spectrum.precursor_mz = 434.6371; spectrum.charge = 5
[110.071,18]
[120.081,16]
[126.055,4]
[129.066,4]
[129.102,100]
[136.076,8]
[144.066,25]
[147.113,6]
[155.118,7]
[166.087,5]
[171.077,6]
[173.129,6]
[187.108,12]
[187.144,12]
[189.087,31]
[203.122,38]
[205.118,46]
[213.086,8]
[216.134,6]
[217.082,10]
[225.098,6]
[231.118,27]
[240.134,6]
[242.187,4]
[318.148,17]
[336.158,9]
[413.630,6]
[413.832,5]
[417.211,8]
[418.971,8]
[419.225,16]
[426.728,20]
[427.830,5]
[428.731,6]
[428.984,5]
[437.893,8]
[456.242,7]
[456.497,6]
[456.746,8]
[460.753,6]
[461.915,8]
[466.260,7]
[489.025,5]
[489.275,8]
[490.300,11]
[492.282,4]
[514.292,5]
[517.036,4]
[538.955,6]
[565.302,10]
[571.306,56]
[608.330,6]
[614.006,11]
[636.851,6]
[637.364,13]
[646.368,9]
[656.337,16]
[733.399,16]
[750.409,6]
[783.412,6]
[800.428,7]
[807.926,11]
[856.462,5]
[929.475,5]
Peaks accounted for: 120.08 is immonium F, 129.10 is y1-H2O, 136.08 is immonium Y, 147.11 is y1, 189.09 is a2, 217.08 is b2, 456.24 is y7-H2O^2, 490.30 is y4, 538.96 is y13^3, 571.31 is y14^3, 614.01 is y15^3, 636.85 is y10^2, 637.36 is y5, 750.41 is y12^2, 783.41 is y6-NH3, 800.43 is y6, 807.93 is y13^2, 856.46 is y14^2, 929.48 is y7
Top hit: DTIKPDVQKSKEYFSKQK (prob. 99%)
Mods: none
Monoisotopic mass: 2168.1477 Da
Mass error: +0.6 ppm
Matched intensity: 40%
Bonds covered: 11 of 17
Protein match: Peroxiredoxin-1 (PRDX1, Q06830)
Protein positions: 182-199
Observed mass: 2168.149 Da
Residues the ladder does not order: D1-T2, V7-Q8, K9-K11, S15-Q17

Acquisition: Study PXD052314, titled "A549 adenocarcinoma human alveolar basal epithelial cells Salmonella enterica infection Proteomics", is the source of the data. Species in the dataset: Escherichia coli and Homo sapiens. The sample: strain: A549; material: cells. Digestion: none; peptides measured without protease treatment. Note that the data were acquired on Orbitrap Exploris 480 with HCD fragmentation.